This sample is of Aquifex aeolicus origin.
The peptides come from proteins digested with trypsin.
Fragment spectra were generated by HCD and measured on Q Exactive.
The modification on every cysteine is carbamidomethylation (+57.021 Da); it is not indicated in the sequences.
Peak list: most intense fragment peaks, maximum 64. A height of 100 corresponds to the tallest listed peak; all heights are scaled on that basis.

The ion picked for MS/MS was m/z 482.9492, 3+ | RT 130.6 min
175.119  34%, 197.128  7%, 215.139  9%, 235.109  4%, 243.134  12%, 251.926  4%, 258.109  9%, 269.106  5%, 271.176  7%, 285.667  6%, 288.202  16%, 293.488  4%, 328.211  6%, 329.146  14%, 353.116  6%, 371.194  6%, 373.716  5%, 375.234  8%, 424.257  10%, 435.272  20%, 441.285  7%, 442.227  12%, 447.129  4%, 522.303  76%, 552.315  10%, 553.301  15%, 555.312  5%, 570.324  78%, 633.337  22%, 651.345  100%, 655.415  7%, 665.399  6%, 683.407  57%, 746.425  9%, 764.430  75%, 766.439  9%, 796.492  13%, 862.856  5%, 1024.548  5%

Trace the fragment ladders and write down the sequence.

Precursor (3+) at m/z 482.9492: neutral mass 1445.826 Da.

y ladder as read from the C-terminus, with water plus a proton (19.018) as the base:
y1 175.119: +156.101 = R
y2 288.202: +113.083 = L/I
y3 435.272: +147.070 = F
y4 522.303: +87.031 = S
y5 651.345: +129.042 = E
y6 764.430: +113.085 = L/I
Remaining mass between the last y ion and MH+: 682.40 = a gap, left open

With a proton (1.007) as the starting point, the b ladder from the N-terminus reads:
b 441.285: +440.278 = a gap, left open
b 570.324: +129.039 = E
b 683.407: +113.083 = L/I
b 796.492: +113.085 = L/I

Putting the steps together: {440.278}ELLESFLR. This is not a full sequence. Leu and Ile weigh the same, so both are written L.

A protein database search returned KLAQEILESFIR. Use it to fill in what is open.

440.278 Da is KLAQ, whose residues add up to 440.275.
Whole peptide: calculated 1445.824 Da, measured 1445.826.

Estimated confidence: near certain, 99%
Annotation: 175.119 y1 | 215.139 int EI-CO | 235.109 int SF | 243.134 int EI | 258.109 int QE | 271.176 y2-NH3 | 285.667 b5(2+) | 288.202 y2 | 329.146 int AQE | 371.194 int QEI | 373.716 y6-H2O(2+) | 424.257 b4-NH3 | 435.272 y3 | 441.285 b4 | 442.227 int LAQE | 522.303 y4 | 552.315 b5-H2O | 553.301 b5-NH3 | 570.324 b5 | 633.337 y5-H2O | 651.345 y5 | 655.415 a6 | 665.399 b6-H2O | 683.407 b6 | 746.425 y6-H2O | 764.430 y6 | 796.492 b7